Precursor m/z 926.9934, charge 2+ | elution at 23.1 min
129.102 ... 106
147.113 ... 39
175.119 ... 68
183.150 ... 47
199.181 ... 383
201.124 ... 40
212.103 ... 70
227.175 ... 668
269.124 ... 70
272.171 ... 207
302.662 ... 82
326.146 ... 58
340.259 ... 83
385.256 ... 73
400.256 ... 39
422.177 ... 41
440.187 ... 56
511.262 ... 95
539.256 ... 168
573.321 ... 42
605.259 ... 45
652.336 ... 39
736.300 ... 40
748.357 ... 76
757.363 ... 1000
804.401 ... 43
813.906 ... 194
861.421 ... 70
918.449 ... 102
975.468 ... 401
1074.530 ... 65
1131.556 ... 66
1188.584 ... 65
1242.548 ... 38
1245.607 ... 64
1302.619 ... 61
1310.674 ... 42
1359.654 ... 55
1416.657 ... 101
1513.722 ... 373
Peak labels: 175.119 [y1] | 199.181 [a2] | 212.103 [int PGG] | 227.175 [b2] | 269.124 [int PGGG] | 272.171 [y2] | 326.146 [int PGGGG] | 340.259 [b3] | 385.256 [y3] | 573.321 [y5] | 748.357 [y19-H2O++] | 757.363 [y19++] | 804.401 [y8] | 813.906 [y20++] | 861.421 [y9] | 918.449 [y10] | 975.468 [y11] | 1074.530 [y12] | 1131.556 [y13] | 1188.584 [y14] | 1245.607 [y15] | 1302.619 [y16] | 1359.654 [y17] | 1416.657 [y18] | 1513.722 [y19]
Suggested sequence: LILPGGGGGGVGGGGSSGMLPR
Assignment confidence: 0.99
Formula: C78H133N25O25S
Monoisotopic mass: 1851.9625 Da
Intensity explained: 83%
Bond coverage: 17 of 21
Protein match: Rubisco accumulation factor 1 C-terminal domain-containing protein (LOC100844485, I1I4C8)
Species: Brachypodium distachyon
Precursor neutral mass: 1851.972 Da
Order not fixed by the main ion series: G15-S17, G18-M19

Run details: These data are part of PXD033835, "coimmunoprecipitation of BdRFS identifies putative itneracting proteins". Sample organism: Brachypodium distachyon. Sample conditions: material: leaf; health: healthy; extract: co-immunoprecipitation eluate, in-gel trypsin digest. The peptides come from proteins digested with trypsin. Acquired on Q Exactive HF with HCD.